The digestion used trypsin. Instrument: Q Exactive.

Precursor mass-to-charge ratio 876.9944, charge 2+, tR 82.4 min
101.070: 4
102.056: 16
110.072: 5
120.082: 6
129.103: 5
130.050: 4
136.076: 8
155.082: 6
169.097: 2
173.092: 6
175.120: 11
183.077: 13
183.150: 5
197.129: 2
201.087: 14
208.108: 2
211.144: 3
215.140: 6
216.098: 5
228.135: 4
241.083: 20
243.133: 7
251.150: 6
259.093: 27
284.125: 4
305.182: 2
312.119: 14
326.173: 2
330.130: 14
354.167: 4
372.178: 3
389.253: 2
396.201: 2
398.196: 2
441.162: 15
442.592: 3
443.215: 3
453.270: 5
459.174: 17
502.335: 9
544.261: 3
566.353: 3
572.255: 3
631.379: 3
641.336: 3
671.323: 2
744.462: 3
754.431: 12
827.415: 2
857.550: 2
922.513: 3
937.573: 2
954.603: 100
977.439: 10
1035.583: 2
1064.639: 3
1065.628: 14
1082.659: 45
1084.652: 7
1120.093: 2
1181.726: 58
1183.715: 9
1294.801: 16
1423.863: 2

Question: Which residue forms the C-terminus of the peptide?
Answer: R, arginine.

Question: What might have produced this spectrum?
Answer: EAEEIVQPIIEILTR
Posterior probability: 0.99

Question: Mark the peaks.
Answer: 101.070 imm. Q, 102.056 a1, 173.092 a2, 175.120 y1, 183.077 b2-H2O, 183.150 internal PI-CO, 197.129 internal LT-H2O, 201.087 b2, 211.144 internal PI, 215.140 internal LT, 228.135 internal VQ, 241.083 internal EE-H2O, 243.133 internal EI, 259.093 internal EE, 312.119 b3-H2O, 330.130 b3, 354.167 internal EEI-H2O, 372.178 internal EEI, 389.253 y3, 441.162 b4-H2O, 443.215 internal AEEI, 453.270 internal PIIE, 459.174 b4, 502.335 y4, 544.261 a5, 566.353 internal PIIEI, 572.255 b5, 631.379 y5, 671.323 b6, 744.462 y6, 857.550 y7, 937.573 y8-NH3, 954.603 y8, 1064.639 y9-H2O, 1065.628 y9-NH3, 1082.659 y9, 1181.726 y10, 1294.801 y11, 1423.863 y12
Likely co-fragmented peptide: HLYINLPAIISQYQPWMEEASK, 3+, precursor 877.78. Ions: 251.150 b2, 305.182 y3, 754.431 b6, 922.513 b8, 977.439 y8